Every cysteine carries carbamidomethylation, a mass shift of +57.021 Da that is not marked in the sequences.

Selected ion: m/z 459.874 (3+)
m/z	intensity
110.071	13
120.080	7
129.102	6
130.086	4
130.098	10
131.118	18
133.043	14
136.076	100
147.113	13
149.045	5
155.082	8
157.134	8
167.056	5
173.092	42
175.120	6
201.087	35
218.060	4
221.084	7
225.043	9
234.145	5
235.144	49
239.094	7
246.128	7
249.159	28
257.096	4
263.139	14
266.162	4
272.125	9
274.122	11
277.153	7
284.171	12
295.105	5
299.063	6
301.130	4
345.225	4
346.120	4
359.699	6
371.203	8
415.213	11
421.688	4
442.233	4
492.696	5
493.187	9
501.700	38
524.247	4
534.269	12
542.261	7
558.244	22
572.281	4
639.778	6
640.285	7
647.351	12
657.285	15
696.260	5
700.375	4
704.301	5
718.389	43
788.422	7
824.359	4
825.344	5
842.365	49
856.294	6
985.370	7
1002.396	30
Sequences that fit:
#1 VYLCGQDEEHK 99%
Mods: only the fixed ones
Formula: C58H88N16O21S
Bond coverage: 8 of 10
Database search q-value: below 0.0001
Protein match: Desmocollin-1 (DSC1, Q08554)
Residues: 831-841
Organism: Homo sapiens
Measured neutral mass: 1376.600 Da
Fragment assignments:
ion	m/z
imm(H)	110.071
y1-H2O	129.102
y1-NH3	130.086
imm(C(cam))	133.043
imm(Y)	136.076
y1	147.113
CG internal	218.060
a2	235.144
LC-CO internal	246.128
YL-CO internal	249.159
b2	263.139
y2-H2O	266.162
LC internal	274.122
YL internal	277.153
y2	284.171
CGQ internal	346.120
y7²⁺	421.688
y8-H2O²⁺	492.696
y8-NH3²⁺	493.187
y8²⁺	501.700
y4-H2O	524.247
y4	542.261
y9²⁺	558.244
y10²⁺	639.778
y10²⁺+i	640.285
y5	657.285
b6-NH3	704.301
y7-H2O	824.359
y7-NH3	825.344
y7	842.365
y8-NH3	985.370
y8	1002.396

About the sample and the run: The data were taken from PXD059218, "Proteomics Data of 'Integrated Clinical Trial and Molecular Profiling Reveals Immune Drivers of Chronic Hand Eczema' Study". organism=Homo sapiens. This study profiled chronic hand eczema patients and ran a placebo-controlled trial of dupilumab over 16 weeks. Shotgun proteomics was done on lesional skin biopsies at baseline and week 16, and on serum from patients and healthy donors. The sample: material: skin. The peptides come from proteins digested with trypsin. Which instrument and fragmentation? Orbitrap Exploris 480 and HCD.